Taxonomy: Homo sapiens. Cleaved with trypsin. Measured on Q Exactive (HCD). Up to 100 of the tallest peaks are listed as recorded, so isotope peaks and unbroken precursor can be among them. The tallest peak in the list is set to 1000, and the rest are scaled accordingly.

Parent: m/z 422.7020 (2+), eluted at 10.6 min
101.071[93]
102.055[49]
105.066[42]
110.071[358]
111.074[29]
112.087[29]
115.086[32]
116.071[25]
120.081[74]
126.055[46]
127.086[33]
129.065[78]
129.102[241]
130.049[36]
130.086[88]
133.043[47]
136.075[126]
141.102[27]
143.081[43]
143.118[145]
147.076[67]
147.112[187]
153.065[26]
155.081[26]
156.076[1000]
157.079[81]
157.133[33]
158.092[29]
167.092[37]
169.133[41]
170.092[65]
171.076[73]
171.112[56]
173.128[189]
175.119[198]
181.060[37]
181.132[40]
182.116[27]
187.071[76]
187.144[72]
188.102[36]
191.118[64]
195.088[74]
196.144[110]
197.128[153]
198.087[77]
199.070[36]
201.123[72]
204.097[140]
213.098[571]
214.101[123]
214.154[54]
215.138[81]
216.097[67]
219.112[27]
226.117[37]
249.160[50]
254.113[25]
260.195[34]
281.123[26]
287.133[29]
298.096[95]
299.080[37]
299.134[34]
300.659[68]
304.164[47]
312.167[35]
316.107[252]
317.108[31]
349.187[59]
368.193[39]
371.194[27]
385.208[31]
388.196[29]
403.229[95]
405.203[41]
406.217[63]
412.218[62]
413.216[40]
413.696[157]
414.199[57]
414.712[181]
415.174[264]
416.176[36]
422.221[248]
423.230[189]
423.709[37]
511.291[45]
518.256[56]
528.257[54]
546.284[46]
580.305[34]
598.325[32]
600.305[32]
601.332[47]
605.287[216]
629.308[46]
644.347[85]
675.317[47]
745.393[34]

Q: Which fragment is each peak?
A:
156.076 y1 +H
316.107 y2 +C[Carbamidomethyl]
415.174 y3 +V
528.257 y4 +I
629.308 y5 +T
216.097 b2 +QS
298.096 y2-18
198.087 b2-18
199.070 b2-17
299.134 b3-18
412.218 b4-18
511.291 b5-18
101.071 a1
188.102 a2
413.696 precursor-18^2+
110.071 Imm-H
133.043 Imm-C(cam)
111.074 Imm-H M+1
157.079 y1 M+1
317.108 y2 M+1
414.199 precursor-18^2+ M+1
416.176 y3 M+1

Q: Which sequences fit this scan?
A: QSTIVC[Carbamidomethyl]H
Chance of being right: 99%
Not ruled out: none close

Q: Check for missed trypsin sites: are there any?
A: No.

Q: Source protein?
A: DNA damage-binding protein 1 (DDB1, Q16531), residues 255 to 261.

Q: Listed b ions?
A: b2.